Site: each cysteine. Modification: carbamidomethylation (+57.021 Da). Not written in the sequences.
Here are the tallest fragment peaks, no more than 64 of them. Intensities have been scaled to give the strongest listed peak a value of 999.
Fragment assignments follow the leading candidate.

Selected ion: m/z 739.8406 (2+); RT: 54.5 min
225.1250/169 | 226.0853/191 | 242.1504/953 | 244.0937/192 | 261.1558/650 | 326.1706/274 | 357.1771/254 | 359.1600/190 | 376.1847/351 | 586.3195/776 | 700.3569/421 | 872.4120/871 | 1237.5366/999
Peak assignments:
| m/z | ion |
|---|---|
| 1237.54 | y11+ |
| 242.15 | b2+ |
| 872.41 | y8+ |
| 586.32 | y5+ |
| 261.16 | y2+ |
| 700.36 | y6+ |
| 376.18 | y3+ |
| 326.17 | int. PLD |
| 357.18 | b3+ |
| 244.09 | int. QD |
| 359.16 | y3-NH3+ |
| 225.13 | b2-NH3+ |
ID: LQDSYGDNPLDNK (firm)
Chemical formula: C62H95N17O25
Intensity explained: 97%
Bond coverage: 7 of 12
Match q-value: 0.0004
Protein match: Uncharacterized protein (THAPSDRAFT_21544, B8BVV8)
Residues: 234-246
Residues the ladder does not order: L1-Q2, S4-Y5, G6-D7, P9-L10, N12-K13

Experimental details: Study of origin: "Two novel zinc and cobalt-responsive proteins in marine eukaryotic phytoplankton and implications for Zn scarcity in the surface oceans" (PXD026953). Sample details: organism: Thalassiosira pseudonana; strain: CCMP1335; material: whole cells; treatment: cobalt added (no zinc); time: log phase; medium: EDTA-buffered trace metal seawater medium. Digestion: trypsin. What were the spectra measured on? Q Exactive.